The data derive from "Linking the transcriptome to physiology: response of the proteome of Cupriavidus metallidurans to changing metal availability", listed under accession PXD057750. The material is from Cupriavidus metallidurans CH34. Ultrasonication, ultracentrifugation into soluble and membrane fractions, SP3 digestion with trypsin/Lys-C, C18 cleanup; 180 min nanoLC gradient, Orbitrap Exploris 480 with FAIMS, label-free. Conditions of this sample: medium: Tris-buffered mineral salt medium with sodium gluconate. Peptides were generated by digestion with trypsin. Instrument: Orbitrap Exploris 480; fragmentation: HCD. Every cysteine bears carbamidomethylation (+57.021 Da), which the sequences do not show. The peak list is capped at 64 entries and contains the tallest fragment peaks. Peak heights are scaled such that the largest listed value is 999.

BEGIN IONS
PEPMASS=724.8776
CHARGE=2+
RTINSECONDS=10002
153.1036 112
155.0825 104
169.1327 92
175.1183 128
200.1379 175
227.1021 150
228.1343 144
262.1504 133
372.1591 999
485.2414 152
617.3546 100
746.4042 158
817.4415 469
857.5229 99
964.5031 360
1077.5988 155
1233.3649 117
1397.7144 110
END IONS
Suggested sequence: (-17.03)-QLM(+15.99)LFAEEILSR (near certain, 99%)
Calculated monoisotopic mass: 1447.7381 Da | Precursor error: +1.8 ppm | Intensity explained: 71% | Protein: Phosphomannomutase (cpsG, Q1LJT7) | Taxon: Cupriavidus metallidurans | Measured neutral mass: 1447.741 Da
Fragment annotation:
y1: 175.1183
y2: 262.1504
b3: 372.1591
b4: 485.2414
y5: 617.3546
y6: 746.4042
y7: 817.4415
y8: 964.5031
y9: 1077.5988